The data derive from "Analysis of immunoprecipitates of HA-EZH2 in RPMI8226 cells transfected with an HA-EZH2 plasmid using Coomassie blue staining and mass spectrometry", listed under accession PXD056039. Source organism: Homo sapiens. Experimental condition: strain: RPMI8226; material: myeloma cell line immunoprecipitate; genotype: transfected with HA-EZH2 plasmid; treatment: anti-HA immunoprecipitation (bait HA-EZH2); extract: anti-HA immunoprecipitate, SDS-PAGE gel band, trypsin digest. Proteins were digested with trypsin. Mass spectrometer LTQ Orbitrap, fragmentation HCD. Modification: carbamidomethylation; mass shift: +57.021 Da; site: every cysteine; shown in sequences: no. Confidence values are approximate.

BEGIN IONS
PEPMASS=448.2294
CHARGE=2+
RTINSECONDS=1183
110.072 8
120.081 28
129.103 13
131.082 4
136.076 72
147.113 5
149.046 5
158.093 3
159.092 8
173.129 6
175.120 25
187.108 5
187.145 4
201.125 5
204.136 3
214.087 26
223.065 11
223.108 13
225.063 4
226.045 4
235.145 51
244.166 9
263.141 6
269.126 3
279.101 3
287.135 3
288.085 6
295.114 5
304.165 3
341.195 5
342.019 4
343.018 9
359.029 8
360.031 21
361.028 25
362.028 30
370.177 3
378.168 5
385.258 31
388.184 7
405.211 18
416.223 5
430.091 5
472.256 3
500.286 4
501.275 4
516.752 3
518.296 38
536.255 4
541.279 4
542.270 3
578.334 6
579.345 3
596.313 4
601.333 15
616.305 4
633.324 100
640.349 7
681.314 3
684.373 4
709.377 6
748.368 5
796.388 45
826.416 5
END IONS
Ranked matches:
1) VYDITER, probability 99%
Modified residues: none; Calculated mass: 894.4447 Da; Precursor error: -0.5 ppm; Explained intensity: 49%; Source protein: Putative RNA polymerase II subunit B1 CTD phosphatase RPAP2 (RPAP2, Q8IXW5); Residues: 126-132; Protein's organism: Homo sapiens; Observed mass: 894.444 Da; Order not fixed by the main ion series: none
Explained peaks: 175.120 y1 +R, 304.165 y2 +E, 405.211 y3 +T, 518.296 y4 +I, 633.324 y5 +D, 796.388 y6 +Y, 263.141 b2 +VY, 378.168 b3 +D, 158.093 y1-17, 287.135 y2-17, 388.184 y3-17, 500.286 y4-18, 235.145 a2, 279.101 internal YD, 136.076 imm Y